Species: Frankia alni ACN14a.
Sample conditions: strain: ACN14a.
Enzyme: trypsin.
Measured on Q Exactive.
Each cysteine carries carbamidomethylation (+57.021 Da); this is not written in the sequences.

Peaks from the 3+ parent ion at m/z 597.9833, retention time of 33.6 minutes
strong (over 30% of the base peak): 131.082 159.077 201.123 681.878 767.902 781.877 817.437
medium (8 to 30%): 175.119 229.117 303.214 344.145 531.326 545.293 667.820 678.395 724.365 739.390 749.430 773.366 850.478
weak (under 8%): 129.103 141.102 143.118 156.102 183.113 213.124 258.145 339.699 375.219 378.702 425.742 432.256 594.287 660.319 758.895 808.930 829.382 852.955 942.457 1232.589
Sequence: SAVGDGREGITAFVEKR (prob. 99%)
Modifications: none; Molecular formula: C76H126N24O26; Precursor mass error: +0.3 ppm; Cleavages seen: 13 of 16; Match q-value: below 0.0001; From protein: Acyl-CoA hydratase (FRAAL0396, Q0RTM7); Protein positions: 240-256; Species: Frankia alni; Observed mass: 1790.928 Da; Order not shown by the fragments: G6-G9
Ion assignments: 131.082 is a2, 159.077 is b2, 175.119 is y1, 201.123 is int(VE-28), 229.117 is int(VE), 258.145 is b3, 303.214 is y2, 339.699 is y5^2+, 375.219 is y6^2+, 425.742 is y7^2+, 432.256 is y3, 531.326 is y4, 545.293 is y15^3+, 678.395 is y5, 681.878 is y12^2+, 739.390 is y13^2+, 749.430 is y6, 758.895 is y14-18^2+, 767.902 is y14^2+, 808.930 is y15-17^2+, 817.437 is y15^2+, 829.382 is b9, 850.478 is y7, 852.955 is y16^2+, 942.457 is b10